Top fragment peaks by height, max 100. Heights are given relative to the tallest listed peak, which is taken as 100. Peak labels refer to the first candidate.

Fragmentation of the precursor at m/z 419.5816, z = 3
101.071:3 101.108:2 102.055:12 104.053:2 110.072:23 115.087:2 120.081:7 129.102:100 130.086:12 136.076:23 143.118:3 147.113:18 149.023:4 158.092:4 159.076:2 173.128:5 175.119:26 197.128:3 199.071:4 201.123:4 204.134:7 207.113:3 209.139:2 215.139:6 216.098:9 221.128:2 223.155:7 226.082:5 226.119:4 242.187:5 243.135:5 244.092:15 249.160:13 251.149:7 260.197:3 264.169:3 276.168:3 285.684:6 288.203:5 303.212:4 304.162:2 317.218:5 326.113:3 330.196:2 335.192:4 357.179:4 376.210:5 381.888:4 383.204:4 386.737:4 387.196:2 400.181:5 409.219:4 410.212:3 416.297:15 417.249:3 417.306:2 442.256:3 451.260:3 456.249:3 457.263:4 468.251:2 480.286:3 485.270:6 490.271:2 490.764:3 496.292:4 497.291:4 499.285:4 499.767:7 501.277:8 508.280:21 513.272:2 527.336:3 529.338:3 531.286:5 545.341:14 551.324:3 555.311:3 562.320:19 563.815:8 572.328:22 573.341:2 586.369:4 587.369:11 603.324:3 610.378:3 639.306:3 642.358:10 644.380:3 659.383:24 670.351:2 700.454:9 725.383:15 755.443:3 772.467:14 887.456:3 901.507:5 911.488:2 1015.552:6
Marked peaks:
mz,ion
147.113,y(1)+
303.212,y(2)+
416.297,y(3)+
545.341,y(4)+
659.383,y(5)+
330.196,y(5)++
772.467,y(6)+
386.737,y(6)++
901.507,y(7)+
451.260,y(7)++
1015.552,y(8)+
508.280,y(8)++
572.328,y(9)++
381.888,y(9)+++
242.187,b(2)+
485.270,b(4)+
129.102,y(1)-H2O+
130.086,y(1)-NH3+
264.169,y(4)-H2O++
642.358,y(5)-NH3+
755.443,y(6)-NH3+
442.256,y(7)-H2O++
499.767,y(8)-NH3++
563.815,y(9)-NH3++
357.179,internal NEL
101.108,K immonium
102.055,E immonium
Putative peptide: LKNELNELRK
Match probability: 99%
Modified residues: none
Error: -1.5 ppm
Matched intensity: 46%
Bonds covered: 9 of 9
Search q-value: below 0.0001
Source protein: Unconventional myosin-Va (Myo5a, Q99104)
Protein's organism: Mus musculus

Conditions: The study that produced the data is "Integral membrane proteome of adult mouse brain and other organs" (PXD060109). This one is from Mus musculus. Recorded for this sample: genotype: wild type; material: forebrain; extract: integral membrane fraction (carbonate-extracted); time: adult. Cleaved with trypsin.